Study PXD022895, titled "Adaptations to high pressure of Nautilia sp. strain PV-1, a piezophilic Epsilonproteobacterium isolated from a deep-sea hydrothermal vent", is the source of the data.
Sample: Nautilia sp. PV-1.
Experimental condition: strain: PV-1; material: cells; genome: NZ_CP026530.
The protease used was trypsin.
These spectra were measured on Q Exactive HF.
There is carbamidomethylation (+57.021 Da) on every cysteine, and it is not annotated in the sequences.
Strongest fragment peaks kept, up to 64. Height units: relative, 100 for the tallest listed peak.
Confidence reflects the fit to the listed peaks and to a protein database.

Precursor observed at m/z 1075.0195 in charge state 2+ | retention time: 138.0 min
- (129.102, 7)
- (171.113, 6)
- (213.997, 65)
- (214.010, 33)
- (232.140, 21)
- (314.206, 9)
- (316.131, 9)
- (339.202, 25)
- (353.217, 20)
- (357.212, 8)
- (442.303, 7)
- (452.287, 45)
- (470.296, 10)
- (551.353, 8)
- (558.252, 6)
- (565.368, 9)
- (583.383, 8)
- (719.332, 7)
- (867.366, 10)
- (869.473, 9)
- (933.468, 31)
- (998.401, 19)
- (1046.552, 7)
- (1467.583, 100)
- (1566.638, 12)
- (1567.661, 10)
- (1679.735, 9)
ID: GIVSIIVPQEDMPYMEDGR, highly likely, 90%
Modifications: none; Precursor error: +0.6 ppm; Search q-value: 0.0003; Protein match: DNA-directed RNA polymerase subunit beta (rpoB, B9L7J6); Location: 1101-1119; Observed mass: 2148.024 Da
Peaks accounted for: y(2) = 232.140; y(7) = 867.366; y(8) = 998.401; y(12) = 1467.583; y(13) = 1566.638; y(14) = 1679.735; b(2) = 171.113; b(4) = 357.212; b(5) = 470.296; b(6) = 583.383; b(4)-H2O = 339.202; b(5)-H2O = 452.287; b(6)-H2O = 565.368; a(5) = 442.303; SII internal = 314.206